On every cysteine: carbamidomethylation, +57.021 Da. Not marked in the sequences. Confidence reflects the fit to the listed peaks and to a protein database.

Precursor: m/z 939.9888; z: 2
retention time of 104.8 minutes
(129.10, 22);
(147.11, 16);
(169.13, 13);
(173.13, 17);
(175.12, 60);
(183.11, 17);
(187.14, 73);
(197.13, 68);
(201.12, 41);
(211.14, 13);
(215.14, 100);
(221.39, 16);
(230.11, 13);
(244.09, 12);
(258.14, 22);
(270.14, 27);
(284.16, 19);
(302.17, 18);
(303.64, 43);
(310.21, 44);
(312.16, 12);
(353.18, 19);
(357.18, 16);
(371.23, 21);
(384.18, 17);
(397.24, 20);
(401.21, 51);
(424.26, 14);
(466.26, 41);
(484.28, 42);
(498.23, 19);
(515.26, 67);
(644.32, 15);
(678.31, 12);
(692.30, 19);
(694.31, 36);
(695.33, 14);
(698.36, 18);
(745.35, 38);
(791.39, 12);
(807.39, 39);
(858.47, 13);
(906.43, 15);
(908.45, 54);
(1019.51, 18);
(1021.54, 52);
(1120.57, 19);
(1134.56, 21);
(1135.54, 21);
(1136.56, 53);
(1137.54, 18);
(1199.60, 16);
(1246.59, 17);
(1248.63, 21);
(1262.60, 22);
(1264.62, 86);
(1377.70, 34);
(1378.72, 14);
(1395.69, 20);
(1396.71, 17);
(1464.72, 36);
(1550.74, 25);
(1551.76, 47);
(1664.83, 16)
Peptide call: none found
Observed mass: 1877.963 Da

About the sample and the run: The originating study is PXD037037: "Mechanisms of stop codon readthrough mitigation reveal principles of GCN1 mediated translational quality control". Organisms in this study: Caenorhabditis elegans and Homo sapiens. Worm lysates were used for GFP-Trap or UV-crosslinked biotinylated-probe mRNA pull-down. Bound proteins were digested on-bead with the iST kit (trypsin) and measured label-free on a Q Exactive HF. Proteolytic enzyme: trypsin. Fragmentation by HCD; spectra measured on Q Exactive HF.